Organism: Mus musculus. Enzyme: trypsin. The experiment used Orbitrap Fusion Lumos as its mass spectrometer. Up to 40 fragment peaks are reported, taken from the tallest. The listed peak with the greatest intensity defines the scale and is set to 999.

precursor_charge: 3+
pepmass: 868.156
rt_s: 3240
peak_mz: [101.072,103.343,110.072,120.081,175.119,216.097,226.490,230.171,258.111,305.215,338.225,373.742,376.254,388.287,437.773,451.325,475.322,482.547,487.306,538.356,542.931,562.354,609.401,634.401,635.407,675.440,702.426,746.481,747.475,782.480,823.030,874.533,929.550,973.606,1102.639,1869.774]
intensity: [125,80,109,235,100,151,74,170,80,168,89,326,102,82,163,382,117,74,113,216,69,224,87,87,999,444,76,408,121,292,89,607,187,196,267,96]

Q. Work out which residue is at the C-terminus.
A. Lysine (K)

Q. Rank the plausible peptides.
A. (+304.21)-AVSLAQVESQENIFFPSK(+304.21), very strong

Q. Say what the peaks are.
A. 635.407 = y3+, 874.533 = b6+, 675.440 = b4+, 746.481 = b5+, 451.325 = y1+, 782.480 = y4+, 1102.639 = b8+, 120.081 = F immonium, 562.354 = b3+, 538.356 = y2+, 973.606 = b7+, 929.550 = y5+, 305.215 = intact tag, 216.097 = SQ internal, 101.072 = Q immonium, 475.322 = b2+, 376.254 = b1+, 258.111 = QE internal

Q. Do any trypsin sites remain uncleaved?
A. Zero.